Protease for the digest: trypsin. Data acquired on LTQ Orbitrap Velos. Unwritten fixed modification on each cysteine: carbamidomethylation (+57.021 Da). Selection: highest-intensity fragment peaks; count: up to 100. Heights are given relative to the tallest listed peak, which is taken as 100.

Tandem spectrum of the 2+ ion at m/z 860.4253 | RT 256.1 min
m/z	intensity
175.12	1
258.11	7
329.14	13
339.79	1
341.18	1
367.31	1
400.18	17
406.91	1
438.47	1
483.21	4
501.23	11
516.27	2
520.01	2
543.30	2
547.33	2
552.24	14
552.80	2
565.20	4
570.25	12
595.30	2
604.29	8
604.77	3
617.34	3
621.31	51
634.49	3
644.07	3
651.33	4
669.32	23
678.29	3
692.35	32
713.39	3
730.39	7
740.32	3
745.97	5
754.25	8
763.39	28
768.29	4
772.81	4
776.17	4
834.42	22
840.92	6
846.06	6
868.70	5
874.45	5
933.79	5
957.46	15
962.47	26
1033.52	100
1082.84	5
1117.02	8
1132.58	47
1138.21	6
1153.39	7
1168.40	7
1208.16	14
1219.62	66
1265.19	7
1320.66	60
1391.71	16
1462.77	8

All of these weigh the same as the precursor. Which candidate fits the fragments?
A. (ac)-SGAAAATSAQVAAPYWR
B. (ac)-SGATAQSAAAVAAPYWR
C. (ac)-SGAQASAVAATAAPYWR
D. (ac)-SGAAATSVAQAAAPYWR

It's D: (ac)-SGAAATSVAQAAAPYWR.

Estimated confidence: 99%
Peak annotations: 175.12 [y1], 621.31 [y4], 692.35 [y5], 834.42 [y7], 962.47 [y8], 1033.52 [y9], 1132.58 [y10], 1219.62 [y11], 1320.66 [y12], 1391.71 [y13], 258.11 [b3], 329.14 [b4], 400.18 [b5], 501.23 [b6], 957.46 [b11], 604.29 [y4-NH3], 483.21 [b6-H2O], 570.25 [b7-H2O], 669.32 [b8-H2O]